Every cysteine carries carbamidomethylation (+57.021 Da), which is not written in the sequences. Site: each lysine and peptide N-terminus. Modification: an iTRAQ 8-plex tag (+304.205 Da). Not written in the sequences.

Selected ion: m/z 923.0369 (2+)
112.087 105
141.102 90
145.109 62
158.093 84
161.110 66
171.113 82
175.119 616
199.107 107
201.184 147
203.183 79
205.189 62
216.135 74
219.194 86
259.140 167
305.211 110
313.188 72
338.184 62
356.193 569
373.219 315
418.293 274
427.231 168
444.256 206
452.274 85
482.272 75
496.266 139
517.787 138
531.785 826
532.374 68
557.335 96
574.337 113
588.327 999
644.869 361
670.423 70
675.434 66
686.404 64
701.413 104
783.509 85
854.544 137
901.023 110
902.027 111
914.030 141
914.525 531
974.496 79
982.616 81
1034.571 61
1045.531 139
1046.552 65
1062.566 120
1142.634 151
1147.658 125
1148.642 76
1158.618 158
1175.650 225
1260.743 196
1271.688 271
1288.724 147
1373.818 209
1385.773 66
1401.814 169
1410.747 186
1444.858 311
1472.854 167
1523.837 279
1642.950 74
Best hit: LRECQALILAPTR
How sure: 99%
Also possible: none
Molecular formula: C73[13C]7H141N24[15N]O22S | Monoisotopic mass: 1844.0609 Da | Error: -0.9 ppm | Matched intensity: 79% | Cleavages seen: 10 of 12 | Protein's organism: Phaeodactylum tricornutum | Observed mass: 1844.059 Da
Matched peaks: 588.33 [b7^2+], 531.79 [b6^2+], 175.12 [y1], 356.19 [y3-NH3], 914.53 [precursor-NH3^2+], 644.87 [b8^2+], 373.22 [y3], 1444.86 [a10], 418.29 [b1], 1271.69 [y11], 1175.65 [b7], 1373.82 [a9], 444.26 [y4], 1260.74 [a8], 1410.75 [y12-NH3], 1401.81 [b9], 427.23 [y4-NH3], 1472.85 [b10], 259.14 [y2-NH3], 1158.62 [b7-NH3], 1142.63 [y10], 1288.72 [b8], 914.03 [precursor-H2O^2+], 1045.53 [b6-NH3], 854.54 [y8], 1147.66 [a7], 1062.57 [b6], 305.21 [tag ion], 199.11 [int(PT)], 112.09 [imm(R-NH3)], 701.41 [b9^2+], 557.34 [y5], 783.51 [y7], 158.09 [y1-NH3], 171.11 [int(PT-CO)], 974.50 [b5-NH3], 313.19 [int(QAL)], 670.42 [y6], 1034.57 [a6]

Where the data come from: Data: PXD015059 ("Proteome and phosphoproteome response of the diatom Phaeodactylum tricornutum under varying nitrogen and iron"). Organism of origin: Phaeodactylum tricornutum. The protease used was trypsin. The experiment used LTQ Orbitrap Velos as its mass spectrometer.